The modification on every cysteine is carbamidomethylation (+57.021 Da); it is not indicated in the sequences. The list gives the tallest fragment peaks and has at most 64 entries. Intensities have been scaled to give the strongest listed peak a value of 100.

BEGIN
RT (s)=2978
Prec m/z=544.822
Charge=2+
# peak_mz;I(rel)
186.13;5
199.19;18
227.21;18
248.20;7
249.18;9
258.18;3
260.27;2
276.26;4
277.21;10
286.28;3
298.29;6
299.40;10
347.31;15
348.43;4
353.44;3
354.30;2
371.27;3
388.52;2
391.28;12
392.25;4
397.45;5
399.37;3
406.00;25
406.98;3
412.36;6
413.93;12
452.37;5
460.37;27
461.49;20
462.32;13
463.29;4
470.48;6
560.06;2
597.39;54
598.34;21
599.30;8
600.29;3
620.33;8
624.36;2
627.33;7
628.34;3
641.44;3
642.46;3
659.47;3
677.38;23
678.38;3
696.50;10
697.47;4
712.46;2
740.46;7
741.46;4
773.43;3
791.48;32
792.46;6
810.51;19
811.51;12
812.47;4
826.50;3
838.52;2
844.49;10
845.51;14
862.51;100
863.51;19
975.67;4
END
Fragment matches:
y2 248.20
y3 347.31
y5++ 260.27
y6 620.33
y7 677.38
y8 791.48
y9 862.51
y10 975.67
b2 227.21
b3 298.29
b4 412.36
b7 641.44
y7-H2O 659.47
y8-H2O 773.43
y9-H2O 844.49
y9-NH3 845.51
b5-NH3 452.37
b7-NH3 624.36
a2 199.19
y7 isotope 678.38
y8 isotope 792.46
y9 isotope 863.51
Top candidate: LLANGTATVTK, probability 0.99
Calculated mass: 1087.6237 Da | Order not fixed by the main ion series: T10-K11

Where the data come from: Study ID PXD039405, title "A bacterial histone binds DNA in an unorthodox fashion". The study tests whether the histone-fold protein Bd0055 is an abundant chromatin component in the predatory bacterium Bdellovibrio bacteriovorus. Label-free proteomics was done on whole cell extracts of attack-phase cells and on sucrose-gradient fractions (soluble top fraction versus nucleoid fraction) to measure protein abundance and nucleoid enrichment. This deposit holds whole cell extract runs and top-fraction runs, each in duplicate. The peptides come from proteins digested with trypsin. The fragments were produced by CID. Low-resolution MS/MS; allow 0.5 m/z on fragment masses.